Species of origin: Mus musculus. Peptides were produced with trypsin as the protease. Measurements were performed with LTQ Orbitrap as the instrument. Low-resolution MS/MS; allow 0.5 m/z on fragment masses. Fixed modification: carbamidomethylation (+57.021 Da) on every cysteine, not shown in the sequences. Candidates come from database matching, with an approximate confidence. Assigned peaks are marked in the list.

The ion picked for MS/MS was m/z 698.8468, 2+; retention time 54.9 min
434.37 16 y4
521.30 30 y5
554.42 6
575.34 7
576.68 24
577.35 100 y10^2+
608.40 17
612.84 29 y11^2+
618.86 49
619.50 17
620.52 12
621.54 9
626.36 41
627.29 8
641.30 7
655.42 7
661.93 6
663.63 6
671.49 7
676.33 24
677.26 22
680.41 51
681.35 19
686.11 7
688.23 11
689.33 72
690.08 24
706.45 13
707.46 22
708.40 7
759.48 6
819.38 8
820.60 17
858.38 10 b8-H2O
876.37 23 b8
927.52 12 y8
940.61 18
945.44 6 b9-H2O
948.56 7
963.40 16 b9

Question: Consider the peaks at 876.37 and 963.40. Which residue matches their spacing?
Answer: The observed gap, 87.03, agrees with the residue mass of serine (S), 87.03.

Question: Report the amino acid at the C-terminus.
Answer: Lysine, K.

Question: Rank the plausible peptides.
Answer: GDAPECFVSPLAK[+6.0201], 99%

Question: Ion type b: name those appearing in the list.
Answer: b8 and b9.

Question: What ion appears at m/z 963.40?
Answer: m/z 963.40: b9, the first 9 residues (GDAPECFVS), charge 1+.

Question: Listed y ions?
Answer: y4, y5, y8, y10 and y11.